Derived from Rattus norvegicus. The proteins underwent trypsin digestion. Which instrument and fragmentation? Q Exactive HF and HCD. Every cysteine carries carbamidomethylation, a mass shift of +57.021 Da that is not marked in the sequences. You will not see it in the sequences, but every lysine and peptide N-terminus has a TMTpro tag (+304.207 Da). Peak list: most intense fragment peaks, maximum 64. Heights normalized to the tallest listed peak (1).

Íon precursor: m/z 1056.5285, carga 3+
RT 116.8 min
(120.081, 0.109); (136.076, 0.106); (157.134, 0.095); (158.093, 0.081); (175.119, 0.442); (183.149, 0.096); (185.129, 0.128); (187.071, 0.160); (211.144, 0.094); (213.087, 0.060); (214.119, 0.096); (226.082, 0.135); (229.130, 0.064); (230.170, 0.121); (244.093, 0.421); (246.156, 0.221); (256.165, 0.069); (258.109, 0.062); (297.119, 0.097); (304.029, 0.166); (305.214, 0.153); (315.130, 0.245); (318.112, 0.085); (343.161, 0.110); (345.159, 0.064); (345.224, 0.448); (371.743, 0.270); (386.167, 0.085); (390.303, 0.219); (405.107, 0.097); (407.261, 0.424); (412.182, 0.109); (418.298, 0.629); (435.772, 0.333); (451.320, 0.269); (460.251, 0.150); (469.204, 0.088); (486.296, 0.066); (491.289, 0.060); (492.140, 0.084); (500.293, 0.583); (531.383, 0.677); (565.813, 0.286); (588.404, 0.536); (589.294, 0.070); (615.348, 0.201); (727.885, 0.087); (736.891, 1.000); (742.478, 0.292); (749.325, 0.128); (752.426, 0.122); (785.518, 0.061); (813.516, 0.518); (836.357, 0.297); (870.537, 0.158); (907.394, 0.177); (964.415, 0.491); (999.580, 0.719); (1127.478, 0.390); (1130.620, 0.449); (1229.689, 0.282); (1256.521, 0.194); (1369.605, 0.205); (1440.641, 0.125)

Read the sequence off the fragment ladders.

Taking the precursor at m/z 1056.5285 with its charge of 3+, we get a neutral mass of 3166.564 Da.

Series: y; read from: C-terminus; start: water plus a proton (19.018):
y1 175.119: +156.101 = R
y2 246.156: +71.037 = A
y3 345.224: +99.068 = V
y4 460.251: +115.027 = D
y5 589.294: +129.043 = E
y6 749.325: +160.031 = C(+57.02)
y7 836.357: +87.032 = S
y8 907.394: +71.037 = A
y9 964.415: +57.021 = G
y10 1127.478: +163.063 = Y
y11 1256.521: +129.043 = E
y12 1369.605: +113.084 = L/I
y13 1440.641: +71.036 = A
Spacing between the final y ion and MH+: 1726.93 = a gap (residues unknown)

Starting from a proton (1.007), the b series reads from the N-terminus:
b1 418.298: +417.291 = L/I with the terminal +304.21
b2 531.383: +113.085 = L/I
b3 588.404: +57.021 = G
b5 742.478: +154.074 = a gap that may be G + P (this step gives no order)
b6 813.516: +71.038 = A
b7 870.537: +57.021 = G
b8 999.580: +129.043 = E
b9 1130.620: +131.040 = M
b10 1229.689: +99.069 = V

b 1229.689 plus y 1440.641 differs from the neutral mass plus two protons by 498.25 = a gap (residues unknown)

The steps fix LLG{154.074}AGEMV{498.25}ALEYGASCEDVAR, where a mass stands for residues that they leave open. L = Leu or Ile.

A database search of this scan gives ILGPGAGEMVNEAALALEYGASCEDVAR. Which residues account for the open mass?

PG weighs 154.074, for the gap of 154.074.
NEAAL weighs 498.244, for the gap of 498.25.
The whole peptide comes to 3166.560 Da, against 3166.564 measured.

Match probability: 99%
Peak annotations: 175.12 y1 | 246.16 y2 | 345.22 y3 | 460.25 y4 | 589.29 y5 | 749.33 y6 | 836.36 y7 | 907.39 y8 | 964.42 y9 | 1127.48 y10 | 1256.52 y11 | 1369.61 y12 | 1440.64 y13 | 418.30 b1 | 531.38 b2 | 588.40 b3 | 742.48 b5 | 813.52 b6 | 870.54 b7 | 999.58 b8 | 1130.62 b9 | 1229.69 b10 | 158.09 y1-NH3 | 229.13 y2-NH3 | 390.30 a1 | 785.52 a6 | 157.13 int. AL-CO | 185.13 int. AL | 187.07 int. GE | 214.12 int. VN | 226.08 int. NE-H2O | 244.09 int. NE | 256.17 int. AAL | 258.11 int. AGE | 297.12 int. NEA-H2O | 315.13 int. NEA | 318.11 int. GEM | 343.16 int. VNE | 345.16 int. MVN | 386.17 int. NEAA | 405.11 int. CED | 412.18 int. PGAGE | 492.14 int. SCED | 136.08 immonium Y | 305.21 intact tag